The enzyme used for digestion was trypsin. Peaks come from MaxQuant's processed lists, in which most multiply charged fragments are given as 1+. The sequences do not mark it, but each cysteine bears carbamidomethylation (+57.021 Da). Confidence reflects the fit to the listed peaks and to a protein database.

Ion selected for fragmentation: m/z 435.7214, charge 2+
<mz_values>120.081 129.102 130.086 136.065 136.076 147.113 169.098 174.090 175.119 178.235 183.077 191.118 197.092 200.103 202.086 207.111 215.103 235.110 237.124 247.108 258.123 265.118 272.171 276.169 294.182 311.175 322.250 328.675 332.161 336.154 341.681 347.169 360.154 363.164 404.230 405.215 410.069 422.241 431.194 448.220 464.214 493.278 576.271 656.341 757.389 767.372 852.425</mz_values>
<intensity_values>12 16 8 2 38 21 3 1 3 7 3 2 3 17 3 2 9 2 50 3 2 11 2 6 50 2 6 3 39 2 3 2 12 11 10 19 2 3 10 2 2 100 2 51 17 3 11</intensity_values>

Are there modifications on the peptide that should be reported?
Yes. On the peptide: acetylation on the N-terminus.

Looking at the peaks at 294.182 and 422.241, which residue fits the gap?
That is a gap of 128.059, so it matches glutamine (Q) (residue mass 128.059).

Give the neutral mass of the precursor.
The value is 869.428 Da, the product of (m/z − 1.00728) and 2.

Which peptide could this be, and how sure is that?
[+42.0106]-ATYAQFK (0.99)

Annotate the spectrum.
{"immonium F": 120.081, "y1-H2O": 129.102, "y1-NH3": 130.086, "immonium Y": 136.076, "y1": 147.113, "b2-H2O": 197.092, "AQ internal": 200.103, "b2": 215.103, "YA internal": 235.110, "TY-CO internal": 237.124, "TY-H2O internal": 247.108, "TY internal": 265.118, "y2-H2O": 276.169, "y2": 294.182, "y5 2+": 328.675, "TYA internal": 336.154, "AQF internal": 347.169, "b3-H2O": 360.154, "YAQ internal": 363.164, "y3-H2O": 404.230, "y3-NH3": 405.215, "y3": 422.241, "b4-H2O": 431.194, "TYAQ internal": 464.214, "y4": 493.278, "y5": 656.341, "y6": 757.389}

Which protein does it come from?
Uncharacterized protein LOC118278255 isoform X1 (LOC118278255, A0A9R0DZX3, Spodoptera frugiperda), residues 2 to 8; it is shared, with other genes numbering 1.

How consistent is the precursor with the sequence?
The m/z calculates to 435.7214, so the error is -0.1 ppm.

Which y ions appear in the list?
y1, y2, y3, y4, y5 and y6.

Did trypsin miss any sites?
No.